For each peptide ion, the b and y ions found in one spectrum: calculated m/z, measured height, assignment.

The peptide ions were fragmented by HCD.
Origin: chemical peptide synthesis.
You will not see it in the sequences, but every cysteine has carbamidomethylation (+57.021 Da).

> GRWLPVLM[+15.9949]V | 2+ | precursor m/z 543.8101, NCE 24
485.2706  1.00 (b8^2)
822.4985  0.84 (b7)
265.1216  0.62 (y2)
709.4144  0.54 (b6)
513.2932  0.47 (b4)
574.3269  0.39 (y5)
378.2057  0.31 (y3)
411.7529  0.25 (b7^2)
969.5339  0.13 (b8)
118.0863  0.04 (y1)
305.6766  0.02 (b5^2)
355.2108  0.02 (b6^2)
400.2092  0.02 (b3)
610.3460  0.02 (b5)
214.1299  0.01 (b2)
687.4109  0.01 (y6)

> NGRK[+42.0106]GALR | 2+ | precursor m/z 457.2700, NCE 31
175.1190  1.00 (y1)
739.4210  0.59 (b7)
586.3671  0.54 (y5)
416.2616  0.50 (y4)
626.3369  0.41 (b6)
288.2030  0.16 (y2)
328.1728  0.14 (b3)
400.2485  0.06 (y7^2)
555.2997  0.05 (b5)
172.0717  0.04 (b2)

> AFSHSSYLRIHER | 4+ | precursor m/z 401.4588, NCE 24
511.2637  1.00 (y12^3)
462.2408  0.93 (y11^3)
580.8122  0.84 (y9^2)
433.2302  0.52 (y10^3)
175.1190  0.22 (y1)
537.2961  0.18 (y8^2)
649.3416  0.15 (y10^2)
581.8038  0.13 (b10^2)
433.8913  0.09 (b11^3)
412.2485  0.05 (y6^2)
493.7802  0.05 (y7^2)
650.3333  0.05 (b11^2)
219.1128  0.04 (b2)
692.8577  0.04 (y11^2)
441.2205  0.03 (y3)
554.3045  0.03 (y4)
355.7065  0.02 (y5^2)

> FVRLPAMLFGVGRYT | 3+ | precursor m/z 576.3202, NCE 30
652.3413  1.00 (y6)
815.4597  0.59 (b7)
799.4097  0.54 (y7)
496.2514  0.39 (y4)
928.5437  0.36 (b8)
684.4191  0.24 (b6)
595.3198  0.21 (y5)
408.2335  0.14 (b7^2)
400.2085  0.10 (y7^2)
464.7755  0.10 (b8^2)
912.4938  0.07 (y8)
1132.6335  0.04 (b10)
120.0655  0.03 (y1)
298.1635  0.03 (y5^2)
722.9160  0.03 (b13^2)
283.1288  0.02 (y2)
307.1947  0.02 (b5^2)
342.7132  0.02 (b6^2)
403.2452  0.02 (b3)
439.2299  0.02 (y3)
516.3293  0.02 (b4)
538.3097  0.02 (b9^2)
566.8204  0.02 (b10^2)
790.4425  0.02 (y14^2)
326.6743  0.01 (y6^2)
1075.6121  0.01 (b9)

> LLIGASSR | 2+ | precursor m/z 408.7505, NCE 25
590.3256  1.00 (y6)
477.2416  0.65 (y5)
227.1754  0.39 (b2)
703.4097  0.14 (y7)
295.6665  0.10 (y6^2)
420.2201  0.07 (y4)
349.1830  0.03 (y3)
340.2595  0.01 (b3)
352.2085  0.01 (y7^2)

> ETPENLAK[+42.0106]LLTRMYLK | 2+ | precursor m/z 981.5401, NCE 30
866.4949  1.00 (y14^2)
1278.7603  0.24 (y10)
1037.6176  0.15 (y8)
924.5335  0.13 (y7)
1207.7231  0.13 (y9)
260.1969  0.11 (y2)
811.4495  0.10 (y6)
917.0188  0.10 (y15^2)
147.1128  0.08 (y1)
704.8934  0.07 (b12^2)
710.4018  0.07 (y5)
753.4473  0.05 (y12^2)
1391.8444  0.05 (y11)
423.2602  0.04 (y3)
684.3199  0.03 (b6)
1815.9673  0.03 (b15)
755.3570  0.02 (b7)
1151.6306  0.02 (b10)
1505.8872  0.02 (y12)
1702.8833  0.02 (b14)
1731.9825  0.02 (y14)

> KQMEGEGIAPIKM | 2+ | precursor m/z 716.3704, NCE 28
944.4506  1.00 (b9)
278.1533  0.97 (y2)
488.2901  0.72 (y4)
1154.5874  0.59 (b11)
1175.5798  0.33 (y11)
559.3272  0.31 (y5)
873.4135  0.30 (b8)
729.4327  0.17 (y7)
915.4968  0.17 (y9)
1044.5394  0.14 (y10)
1303.6384  0.12 (y12)
472.7289  0.11 (b9^2)
257.1608  0.09 (b2)
388.2013  0.09 (b3)
517.2439  0.09 (b4)
703.3079  0.09 (b6)
760.3294  0.08 (b7)
1041.5034  0.08 (b10)
521.2553  0.06 (b10^2)
150.0583  0.05 (y1)
391.2374  0.05 (y3)

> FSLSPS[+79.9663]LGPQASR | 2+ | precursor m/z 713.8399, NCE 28
496.7317  1.00 (y9^2)
992.4561  0.63 (y9)
615.3209  0.55 (y6)
435.2238  0.37 (b4)
540.2477  0.32 (y10^2)
1079.4882  0.29 (y10)
235.1077  0.25 (b2)
558.2994  0.21 (y5)
728.4050  0.13 (y7)
175.1190  0.12 (y1)
333.1881  0.11 (y3)
1165.5289  0.11 (b11)
348.1918  0.10 (b3)
1192.5721  0.10 (y11)
262.1510  0.09 (y2)
596.7897  0.08 (y11^2)
1279.6042  0.06 (y12)

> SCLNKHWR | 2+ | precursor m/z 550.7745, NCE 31
498.2572  1.00 (y3)
248.0699  0.87 (b2)
740.3951  0.85 (y5)
853.4791  0.79 (y6)
361.1983  0.58 (y2)
507.2585  0.42 (y7^2)
175.1190  0.41 (y1)
626.3521  0.39 (y4)
427.2432  0.30 (y6^2)
361.1540  0.15 (b3)
370.7012  0.10 (y5^2)
475.1969  0.08 (b4)
926.4301  0.07 (b7)
603.2919  0.04 (b5)
313.6797  0.02 (y4^2)
463.7187  0.02 (b7^2)
1013.5098  0.01 (y7)